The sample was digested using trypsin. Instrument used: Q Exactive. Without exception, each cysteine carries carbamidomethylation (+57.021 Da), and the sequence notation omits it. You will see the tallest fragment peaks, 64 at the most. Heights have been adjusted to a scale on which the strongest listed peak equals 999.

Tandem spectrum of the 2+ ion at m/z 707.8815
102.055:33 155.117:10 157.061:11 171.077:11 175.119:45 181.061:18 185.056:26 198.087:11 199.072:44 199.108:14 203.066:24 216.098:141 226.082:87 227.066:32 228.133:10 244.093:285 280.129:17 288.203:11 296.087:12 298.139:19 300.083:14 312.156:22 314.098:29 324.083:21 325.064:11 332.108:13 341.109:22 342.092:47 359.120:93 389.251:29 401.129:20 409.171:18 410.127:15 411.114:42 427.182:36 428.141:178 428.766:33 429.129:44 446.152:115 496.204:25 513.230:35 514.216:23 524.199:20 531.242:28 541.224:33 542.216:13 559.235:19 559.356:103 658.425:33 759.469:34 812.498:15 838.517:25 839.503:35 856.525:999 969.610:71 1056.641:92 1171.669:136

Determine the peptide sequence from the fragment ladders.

Precursor at m/z 707.8815 and 2+, hence neutral mass 1413.748 Da.

We read the y series from the C-terminus, starting from water plus a proton (19.018):
y1 175.119: +156.101 = R
y2 288.203: +113.084 = L/I
y3 389.251: +101.048 = T
y5 559.356: +170.105 = tentatively A + V, or G + L/I, order unknown
y6 658.425: +99.069 = V
y7 759.469: +101.044 = T
y8 856.525: +97.056 = P
y9 969.610: +113.085 = L/I
y10 1056.641: +87.031 = S
y11 1171.669: +115.028 = D
What is left from the last y ion to MH+: 243.09 = tentatively D + Q, or E + N, or G + W, order unknown

Beginning at a proton (1.007), read the b ions from the N-terminus:
b2 244.093: +243.086 = tentatively D + Q, or E + N, or G + W, order unknown
b3 359.120: +115.027 = D
b4 446.152: +87.032 = S
b5 559.235: +113.083 = L/I

Reading, N- to C-terminus: [243.086]DSLPTV[170.105]TLR (unresolved stretches are given as masses). Mass does not tell L from I, so L stands for either.

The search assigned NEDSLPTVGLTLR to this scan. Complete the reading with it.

The gap of 243.086 is NE, calculated 243.086.
The gap of 170.105 is GL, calculated 170.106.
The peptide's calculated mass is 1413.746 Da.

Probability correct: 99%
Fragment annotation:
* 102.055 = immonium E
* 175.119 = y_1+
* 185.056 = int. DS-H2O
* 199.108 = int. PT
* 203.066 = int. DS
* 216.098 = a_2+
* 226.082 = b_2-H2O+
* 227.066 = b_2-NH3+
* 244.093 = b_2+
* 288.203 = y_2+
* 314.098 = int. EDS-H2O
* 332.108 = int. EDS
* 341.109 = b_3-H2O+
* 342.092 = b_3-NH3+
* 359.120 = b_3+
* 389.251 = y_3+
* 428.141 = b_4-H2O+
* 428.766 = y_8++
* 429.129 = b_4-NH3+
* 446.152 = b_4+
* 531.242 = a_5+
* 541.224 = b_5-H2O+
* 559.235 = b_5+
* 559.356 = y_5+
* 658.425 = y_6+
* 759.469 = y_7+
* 838.517 = y_8-H2O+
* 839.503 = y_8-NH3+
* 856.525 = y_8+
* 969.610 = y_9+
* 1056.641 = y_10+
* 1171.669 = y_11+